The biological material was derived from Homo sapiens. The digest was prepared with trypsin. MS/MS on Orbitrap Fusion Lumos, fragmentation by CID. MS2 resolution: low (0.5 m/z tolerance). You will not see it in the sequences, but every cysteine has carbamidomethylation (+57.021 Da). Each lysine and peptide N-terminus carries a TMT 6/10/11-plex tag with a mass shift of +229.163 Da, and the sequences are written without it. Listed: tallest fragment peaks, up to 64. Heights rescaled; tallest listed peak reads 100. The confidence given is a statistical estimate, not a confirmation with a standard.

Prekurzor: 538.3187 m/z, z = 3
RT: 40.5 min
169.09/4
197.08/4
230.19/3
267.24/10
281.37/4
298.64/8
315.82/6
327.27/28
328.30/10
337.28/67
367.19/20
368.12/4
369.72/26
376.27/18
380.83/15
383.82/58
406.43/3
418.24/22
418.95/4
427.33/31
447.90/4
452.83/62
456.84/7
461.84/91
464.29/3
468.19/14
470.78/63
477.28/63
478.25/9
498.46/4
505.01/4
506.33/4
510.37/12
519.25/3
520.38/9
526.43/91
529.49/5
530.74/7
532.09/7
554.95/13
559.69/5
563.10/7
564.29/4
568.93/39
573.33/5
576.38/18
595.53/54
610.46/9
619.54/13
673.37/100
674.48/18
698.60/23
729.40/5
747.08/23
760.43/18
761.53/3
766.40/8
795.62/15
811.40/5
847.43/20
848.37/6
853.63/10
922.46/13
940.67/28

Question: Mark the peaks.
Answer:
mz,ion
673.37,y4
461.84,b7-H2O²⁺
337.28,y4²⁺
470.78,b7²⁺
477.28,y2
383.82,b5²⁺
568.93,b9²⁺
427.33,b6²⁺
327.27,b4²⁺
418.24,b6-H2O²⁺
847.43,y6
674.48,y4+i
760.43,y5
376.27,y1
576.38,y3
380.83,y5²⁺
468.19,b2
619.54,b10²⁺
922.46,b7-H2O
510.37,b8-H2O²⁺
478.25,y2+i
610.46,b10-H2O²⁺
298.64,b3²⁺
766.40,b5
848.37,y6+i
573.33,y9²⁺
761.53,y5+i
519.25,b8²⁺

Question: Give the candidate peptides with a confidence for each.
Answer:
#1 THQGLSSPVTK: confident, 99%

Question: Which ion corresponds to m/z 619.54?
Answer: Identity of m/z 619.54: b10²⁺ - the first 10 residues (THQGLSSPVT), charge 2+.

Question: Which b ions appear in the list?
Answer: b2, b3, b4, b5, b6, b7, b8, b9 and b10.

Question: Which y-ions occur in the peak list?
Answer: y1, y2, y3, y4, y5, y6 and y9.